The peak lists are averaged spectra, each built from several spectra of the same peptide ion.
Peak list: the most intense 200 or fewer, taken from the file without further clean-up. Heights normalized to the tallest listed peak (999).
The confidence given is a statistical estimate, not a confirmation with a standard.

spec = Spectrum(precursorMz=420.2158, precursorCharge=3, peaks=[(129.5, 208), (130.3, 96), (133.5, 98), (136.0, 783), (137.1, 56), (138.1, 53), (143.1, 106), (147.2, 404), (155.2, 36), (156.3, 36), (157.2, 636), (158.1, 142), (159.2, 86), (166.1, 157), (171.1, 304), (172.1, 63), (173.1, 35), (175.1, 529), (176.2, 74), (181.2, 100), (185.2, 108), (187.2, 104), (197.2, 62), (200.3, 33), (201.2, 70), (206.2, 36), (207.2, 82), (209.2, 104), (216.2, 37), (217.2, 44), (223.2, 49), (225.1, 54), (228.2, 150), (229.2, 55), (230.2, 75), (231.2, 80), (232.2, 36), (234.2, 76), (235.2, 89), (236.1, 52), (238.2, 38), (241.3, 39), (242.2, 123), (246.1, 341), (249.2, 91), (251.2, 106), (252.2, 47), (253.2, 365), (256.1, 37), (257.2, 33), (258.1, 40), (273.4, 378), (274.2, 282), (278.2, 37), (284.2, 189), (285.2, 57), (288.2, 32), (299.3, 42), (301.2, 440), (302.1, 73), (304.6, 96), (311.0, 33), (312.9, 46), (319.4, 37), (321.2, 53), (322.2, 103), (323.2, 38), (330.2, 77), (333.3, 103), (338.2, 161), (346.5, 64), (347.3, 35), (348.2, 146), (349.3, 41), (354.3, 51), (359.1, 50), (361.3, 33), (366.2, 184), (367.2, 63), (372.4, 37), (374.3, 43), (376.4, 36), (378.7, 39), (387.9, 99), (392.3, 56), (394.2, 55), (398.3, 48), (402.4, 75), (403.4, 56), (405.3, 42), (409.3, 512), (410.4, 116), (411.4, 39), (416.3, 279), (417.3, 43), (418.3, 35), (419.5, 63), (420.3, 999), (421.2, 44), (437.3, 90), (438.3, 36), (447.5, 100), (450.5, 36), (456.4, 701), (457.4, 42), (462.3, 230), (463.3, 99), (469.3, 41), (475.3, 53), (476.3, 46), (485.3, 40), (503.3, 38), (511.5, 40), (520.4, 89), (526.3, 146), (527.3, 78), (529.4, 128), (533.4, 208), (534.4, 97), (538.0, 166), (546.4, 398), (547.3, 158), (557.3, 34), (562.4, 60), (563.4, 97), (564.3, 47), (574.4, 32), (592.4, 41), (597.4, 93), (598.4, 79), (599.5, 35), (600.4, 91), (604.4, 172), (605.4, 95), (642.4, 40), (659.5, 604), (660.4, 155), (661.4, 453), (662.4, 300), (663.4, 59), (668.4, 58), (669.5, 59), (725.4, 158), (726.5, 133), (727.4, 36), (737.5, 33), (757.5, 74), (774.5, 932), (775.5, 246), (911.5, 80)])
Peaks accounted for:
  175.1 y1 +R
  338.2 y2 +Y
  409.3 y3 +A
  546.4 y4 +H
  659.5 y5 +L
  774.5 y6 +D
  387.9 y6 2+
  911.5 y7 +H
  456.4 y7 2+
  538.0 y8 2+ +Y
  185.2 b2 +AL
  348.2 b3 +Y
  485.3 b4 +H
  600.4 b5 +D
  157.2 y1-H2O or a2
  136.0 Y immonium
  410.4 y3 iso1
  547.3 y4 iso1
  660.4 y5 iso1
  775.5 y6 iso1
Peptide call: ALYHDLHAYR [high]
Modifications: none
Backbone bonds with an ion: 8 of 9
Order not fixed by the main ion series: A1-L2

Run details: This one is from Zea mays. Fragmentation by HCD. Fragment tolerance: 0.5 m/z.